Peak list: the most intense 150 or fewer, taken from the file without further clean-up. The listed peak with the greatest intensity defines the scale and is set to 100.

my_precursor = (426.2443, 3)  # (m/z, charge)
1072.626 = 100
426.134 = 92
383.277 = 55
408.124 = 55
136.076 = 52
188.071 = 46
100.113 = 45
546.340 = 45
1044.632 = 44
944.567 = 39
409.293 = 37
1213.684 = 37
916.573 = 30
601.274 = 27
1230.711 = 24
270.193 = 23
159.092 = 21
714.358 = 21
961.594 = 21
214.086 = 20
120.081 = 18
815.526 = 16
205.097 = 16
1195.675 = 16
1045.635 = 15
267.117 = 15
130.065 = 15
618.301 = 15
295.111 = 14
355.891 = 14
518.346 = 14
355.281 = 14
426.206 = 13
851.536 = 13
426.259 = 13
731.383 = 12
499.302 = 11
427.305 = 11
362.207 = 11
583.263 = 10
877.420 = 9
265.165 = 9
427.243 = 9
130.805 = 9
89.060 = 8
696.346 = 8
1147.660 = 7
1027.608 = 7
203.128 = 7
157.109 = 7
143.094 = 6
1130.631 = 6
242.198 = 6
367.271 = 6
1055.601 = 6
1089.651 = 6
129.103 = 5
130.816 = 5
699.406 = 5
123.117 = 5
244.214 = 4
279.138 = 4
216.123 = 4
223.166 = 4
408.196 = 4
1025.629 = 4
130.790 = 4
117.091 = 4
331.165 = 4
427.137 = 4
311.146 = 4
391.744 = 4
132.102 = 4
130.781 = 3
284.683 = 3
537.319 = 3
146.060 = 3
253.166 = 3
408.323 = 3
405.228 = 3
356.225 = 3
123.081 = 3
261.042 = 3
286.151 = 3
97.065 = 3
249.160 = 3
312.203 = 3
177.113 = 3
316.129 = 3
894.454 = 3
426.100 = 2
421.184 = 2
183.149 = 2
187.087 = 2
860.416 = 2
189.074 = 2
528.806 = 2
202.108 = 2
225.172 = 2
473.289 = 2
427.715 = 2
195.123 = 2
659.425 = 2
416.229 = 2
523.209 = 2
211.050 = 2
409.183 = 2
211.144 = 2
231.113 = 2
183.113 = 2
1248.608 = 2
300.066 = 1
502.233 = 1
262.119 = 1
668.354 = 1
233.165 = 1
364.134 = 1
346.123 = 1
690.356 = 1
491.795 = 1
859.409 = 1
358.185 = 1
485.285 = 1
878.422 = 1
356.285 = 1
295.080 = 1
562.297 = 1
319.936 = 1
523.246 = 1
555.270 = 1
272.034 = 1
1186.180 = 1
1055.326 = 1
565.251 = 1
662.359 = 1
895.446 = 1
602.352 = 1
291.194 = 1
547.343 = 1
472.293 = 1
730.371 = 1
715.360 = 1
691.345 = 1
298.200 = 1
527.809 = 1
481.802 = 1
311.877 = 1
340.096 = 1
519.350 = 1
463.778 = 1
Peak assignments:
mz,ion
136.076,imm. Y
159.092,imm. W
187.087,y1-18
205.097,y1
242.198,a2
253.166,b2-17
270.193,b2
286.151,RE internal
316.129,y2-17
355.281,a3
356.285,a3 isotope
383.277,b3
463.778,b7-18(2+)
518.346,a4
519.350,a4 isotope
527.809,b8-18(2+)
546.340,b4
547.343,b4 isotope
562.297,YIRE internal
601.274,y4-17
618.301,y4
659.425,b5
714.358,y5-17
715.360,y5-17 isotope
731.383,y5
815.526,b6
877.420,y6-17
878.422,y6-17 isotope
894.454,y6
916.573,a7
944.567,b7
1044.632,a8
1045.635,a8 isotope
1055.601,b8-17
1072.626,b8
Candidates, best first:
1) RIIYIREQW (high)
Calculated mass: 1275.7088 Da
Precursor error: +1.8 ppm
Explained intensity: 42%
Cleavages seen: 7 of 8
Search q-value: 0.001
Protein match: Spectrin beta chain, non-erythrocytic 1 (SPTBN1, Q01082)
Species: Homo sapiens
Measured neutral mass: 1275.711 Da
Order taken from the database: R1-I2

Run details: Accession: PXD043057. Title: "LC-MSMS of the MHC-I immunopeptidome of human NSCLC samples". Sample source (organism): Homo sapiens. The sample: material: lung tumor tissue; clinical group: non-small cell lung carcinoma; extract: MHC class I immunoprecipitation (W6/32), eluted peptides. The peptides were analyzed without enzymatic digestion. Acquisition instrument: orbitrap.